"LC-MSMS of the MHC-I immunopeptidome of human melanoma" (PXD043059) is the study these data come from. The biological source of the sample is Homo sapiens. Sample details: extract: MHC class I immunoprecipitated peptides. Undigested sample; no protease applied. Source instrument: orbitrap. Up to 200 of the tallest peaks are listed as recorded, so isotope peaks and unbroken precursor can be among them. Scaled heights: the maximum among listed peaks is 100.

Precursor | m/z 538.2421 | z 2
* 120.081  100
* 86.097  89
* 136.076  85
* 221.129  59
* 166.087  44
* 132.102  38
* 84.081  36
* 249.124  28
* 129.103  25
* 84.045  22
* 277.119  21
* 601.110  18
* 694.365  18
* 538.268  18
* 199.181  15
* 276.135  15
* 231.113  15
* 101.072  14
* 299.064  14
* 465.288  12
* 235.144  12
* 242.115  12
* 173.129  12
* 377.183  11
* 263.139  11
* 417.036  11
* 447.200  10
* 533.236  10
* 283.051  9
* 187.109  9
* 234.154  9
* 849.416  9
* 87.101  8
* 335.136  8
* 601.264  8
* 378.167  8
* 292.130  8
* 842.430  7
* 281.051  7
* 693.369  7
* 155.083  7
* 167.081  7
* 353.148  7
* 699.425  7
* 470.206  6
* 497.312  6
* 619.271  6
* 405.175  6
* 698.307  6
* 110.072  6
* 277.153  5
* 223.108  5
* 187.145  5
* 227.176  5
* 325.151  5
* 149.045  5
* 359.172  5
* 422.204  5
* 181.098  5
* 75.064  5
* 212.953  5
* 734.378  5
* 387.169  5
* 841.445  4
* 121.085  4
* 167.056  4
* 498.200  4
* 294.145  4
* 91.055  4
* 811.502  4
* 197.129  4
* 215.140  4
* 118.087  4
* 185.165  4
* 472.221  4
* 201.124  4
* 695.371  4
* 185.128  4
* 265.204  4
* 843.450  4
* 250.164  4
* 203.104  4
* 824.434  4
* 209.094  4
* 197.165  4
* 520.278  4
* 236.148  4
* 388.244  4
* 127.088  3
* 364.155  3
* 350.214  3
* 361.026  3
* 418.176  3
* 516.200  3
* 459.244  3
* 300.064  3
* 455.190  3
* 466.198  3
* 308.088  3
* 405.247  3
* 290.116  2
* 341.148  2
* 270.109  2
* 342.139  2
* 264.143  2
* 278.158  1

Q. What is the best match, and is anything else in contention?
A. {"TFEPGSYQF": "confident, 99%"}

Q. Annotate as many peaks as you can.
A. y1 = 166.087; y2 = 294.145; y5 = 601.264; y6 = 698.307; b2 = 249.124; b3 = 378.167; b6 = 619.271; y2-18 = 276.135; y2-17 = 277.119; b2-18 = 231.113; a2 = 221.129; internal PGS = 242.115; internal PGSY = 405.175; internal PGSYQ = 533.236; imm E-18 = 84.045; imm Q = 101.072; imm F = 120.081; imm Y = 136.076; imm F iso1 = 121.085

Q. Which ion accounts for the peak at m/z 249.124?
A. What appears at m/z 249.124 is b2, namely the first 2 residues (TF), charge 1+.

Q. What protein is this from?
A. Protein Shroom1 (SHROOM1, Q2M3G4), residues 600 to 608.

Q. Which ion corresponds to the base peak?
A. You are looking at imm F at m/z 120.081, which corresponds to the immonium ion of phenylalanine.

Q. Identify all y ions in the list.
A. y1, y2, y5 and y6.